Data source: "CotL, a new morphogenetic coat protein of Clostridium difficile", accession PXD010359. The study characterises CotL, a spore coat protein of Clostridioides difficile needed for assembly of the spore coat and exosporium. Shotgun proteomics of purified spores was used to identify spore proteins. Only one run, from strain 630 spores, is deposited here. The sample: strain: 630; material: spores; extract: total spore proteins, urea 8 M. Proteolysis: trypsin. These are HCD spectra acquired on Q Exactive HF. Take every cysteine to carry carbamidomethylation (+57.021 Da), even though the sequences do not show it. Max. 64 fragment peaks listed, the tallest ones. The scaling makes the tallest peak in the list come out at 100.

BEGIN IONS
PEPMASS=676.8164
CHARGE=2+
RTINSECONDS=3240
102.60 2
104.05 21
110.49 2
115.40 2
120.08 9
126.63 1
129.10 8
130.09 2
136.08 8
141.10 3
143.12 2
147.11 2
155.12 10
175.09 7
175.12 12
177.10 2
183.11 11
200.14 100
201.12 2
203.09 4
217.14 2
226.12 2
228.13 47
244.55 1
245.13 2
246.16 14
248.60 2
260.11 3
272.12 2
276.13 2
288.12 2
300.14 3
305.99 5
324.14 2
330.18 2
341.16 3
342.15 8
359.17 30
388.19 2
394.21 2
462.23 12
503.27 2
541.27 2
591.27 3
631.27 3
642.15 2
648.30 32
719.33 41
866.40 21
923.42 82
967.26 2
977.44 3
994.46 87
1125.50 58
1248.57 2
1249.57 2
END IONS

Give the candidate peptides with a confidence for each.
* NLMAGFAGESEAR (confident, 99%)

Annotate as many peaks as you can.
y1 175.12, y2 246.16, y4 462.23, y5 591.27, y6 648.30, y7 719.33, y8 866.40, y9 923.42, y10 994.46, y11 1125.50, b2 228.13, b3 359.17, y6-NH3 631.27, y10-NH3 977.44, b3-H2O 341.16, b3-NH3 342.15, a2 200.14, internal MA-CO 175.09, internal MA 203.09, internal LM-CO 217.14, internal LM 245.13, internal MAG 260.11, internal AGF 276.13, internal SEA 288.12, imm. M 104.05, imm. F 120.08

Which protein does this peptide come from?
Rubrerythrin (rbr, Q18A24), residues 11 to 23.

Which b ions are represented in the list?
b2 and b3.